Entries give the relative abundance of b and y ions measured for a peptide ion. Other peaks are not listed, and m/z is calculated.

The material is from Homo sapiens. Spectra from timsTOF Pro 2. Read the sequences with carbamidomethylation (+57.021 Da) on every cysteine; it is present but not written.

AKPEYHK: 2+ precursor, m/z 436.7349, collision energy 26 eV
284.1717 192 y2
447.2350 190 y3
576.2776 100 y4
673.3304 999 y5
726.3569 33 b6
801.4254 45 y6

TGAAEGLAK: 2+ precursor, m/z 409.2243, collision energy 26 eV
218.1499 537 y2
388.2554 851 y4
487.2147 851 b6
517.2980 500 y5
588.3351 999 y6
659.3723 407 y7
716.3937 851 y8

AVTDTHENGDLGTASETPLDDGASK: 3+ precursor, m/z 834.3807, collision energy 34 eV
234.1448 416 y2
272.1605 296 b3
362.2034 444 y4
401.7007 749 y8^2
477.2303 305 y5
516.7458 407 y10^2
520.7176 435 b10^2
560.2618 361 y11^2
577.2596 999 b11^2
595.7804 259 y12^2
605.7704 435 b12^2
646.3043 194 y13^2
656.2942 407 b13^2
674.8150 481 y14^2
691.8127 222 b14^2
731.3570 287 y15^2
735.3288 92 b15^2
754.3366 92 b7
799.8501 416 b16^2
802.3941 906 y8
850.3739 92 b17^2
868.3795 213 b8
903.4418 370 y9
1032.4844 231 y10
1040.4280 416 b10
1119.5165 185 y11
1178.0145 333 b24^2

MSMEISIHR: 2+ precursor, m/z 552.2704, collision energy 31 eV
219.0798 251 b2
312.1779 159 y2
350.1203 53 b3
425.2619 454 y3
479.1629 222 b4
512.2939 999 y4
592.2469 198 b5
625.3780 970 y5
754.4206 478 y6
885.4611 512 y7
929.4219 203 b8
972.4931 362 y8

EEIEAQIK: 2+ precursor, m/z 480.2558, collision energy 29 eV
259.0925 179 b2
260.1969 127 y2
372.1765 175 b3
388.2554 123 y3
459.2926 490 y4
501.2191 71 b4
572.2562 65 b5
588.3351 999 y5
701.4192 347 y6
830.4618 69 y7

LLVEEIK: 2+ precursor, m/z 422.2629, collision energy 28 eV
227.1754 643 b2
260.1969 449 y2
326.2438 209 b3
389.2395 372 y3
455.2864 356 b4
518.2820 434 y4
584.3290 186 b5
617.3505 999 y5
730.4345 534 y6

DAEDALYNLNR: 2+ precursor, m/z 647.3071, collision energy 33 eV
289.1619 222 y2
316.1139 436 b3
402.2459 642 y3
431.1409 262 b4
502.1780 595 b5
516.2889 999 y4
615.2620 87 b6
679.3522 896 y5
778.3254 420 b7
792.4363 880 y6
863.4734 404 y7
892.3683 357 b8
978.5003 500 y8
1107.5430 222 y9

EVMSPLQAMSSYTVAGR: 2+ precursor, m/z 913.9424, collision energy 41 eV
229.1183 320 b2
303.1775 266 y3
360.1588 400 b3
402.2459 260 y4
447.1908 999 b4
503.2936 453 y5
544.2435 146 b5
657.3276 340 b6
666.3569 306 y6
753.3890 226 y7
785.3862 253 b7
840.4210 526 y8
856.4233 406 b8
971.4615 160 y9
987.4638 73 b9
1042.4987 266 y10
1170.5571 153 y11
1283.6412 73 y12
1380.6940 67 y13
1467.7261 67 y14

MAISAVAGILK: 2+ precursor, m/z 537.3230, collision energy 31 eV
430.3024 193 y4
501.3395 999 y5
600.4079 648 y6
671.4451 614 y7
758.4771 719 y8
871.5612 543 y9
942.5983 210 y10